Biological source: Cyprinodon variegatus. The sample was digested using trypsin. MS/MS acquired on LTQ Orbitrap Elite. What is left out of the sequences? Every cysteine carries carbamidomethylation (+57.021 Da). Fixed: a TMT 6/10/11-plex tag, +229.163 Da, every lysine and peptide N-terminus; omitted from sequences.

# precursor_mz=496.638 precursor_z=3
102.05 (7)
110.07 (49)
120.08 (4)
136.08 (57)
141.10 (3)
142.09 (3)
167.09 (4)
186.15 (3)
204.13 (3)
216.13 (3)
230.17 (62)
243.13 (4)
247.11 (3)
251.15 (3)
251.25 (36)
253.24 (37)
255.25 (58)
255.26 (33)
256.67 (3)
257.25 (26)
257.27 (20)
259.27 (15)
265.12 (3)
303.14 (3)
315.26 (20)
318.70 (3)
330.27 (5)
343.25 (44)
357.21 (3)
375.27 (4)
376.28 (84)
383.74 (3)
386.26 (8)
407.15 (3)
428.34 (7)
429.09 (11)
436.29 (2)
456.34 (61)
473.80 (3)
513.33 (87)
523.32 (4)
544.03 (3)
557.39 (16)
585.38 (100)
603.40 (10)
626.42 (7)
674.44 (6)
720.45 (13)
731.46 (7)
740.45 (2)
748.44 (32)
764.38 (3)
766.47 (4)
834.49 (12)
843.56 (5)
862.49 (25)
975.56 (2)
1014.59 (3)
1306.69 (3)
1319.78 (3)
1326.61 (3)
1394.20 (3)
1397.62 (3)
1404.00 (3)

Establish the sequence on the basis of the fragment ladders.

For precursor m/z 496.638 and charge 3+: neutral mass 1486.892 Da.

y series, read from the C-terminus, beginning at water plus a proton (19.018):
y1 376.28: +357.26 = K(+229.16)
y2 513.33: +137.05 = H
y3 626.42: +113.09 = L/I
Interval from the last y ion to the full peptide (MH+): 861.48 = an unassigned stretch

For the b series, read from the N-terminus and start from a proton (1.007):
b1 343.25: +342.24 = L/I with the terminal +229.16
b2 456.34: +113.09 = L/I
b3 585.38: +129.04 = E
b4 748.44: +163.06 = Y
b5 862.49: +114.05 = N
b6 975.56: +113.07 = L/I
MH+ minus water minus the last b ion: 494.33 = a gap, perhaps H + K(+229.16)

The peptide assignment is LLEYNLHK, for which the calculated mass is 1486.891 Da. Telling L from I takes more than these masses.

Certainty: 0.99
Labelled peaks: {"y1": 376.28, "y2": 513.33, "y3": 626.42, "b1": 343.25, "b2": 456.34, "b3": 585.38, "b4": 748.44, "b5": 862.49, "b6": 975.56, "a1": 315.26, "a2": 428.34, "a3": 557.39, "a4": 720.45, "a5": 834.49, "int. LE": 243.13, "int. LH": 251.15, "int. EYN": 407.15, "immonium E": 102.05, "immonium H": 110.07, "immonium Y": 136.08, "whole tag": 230.17}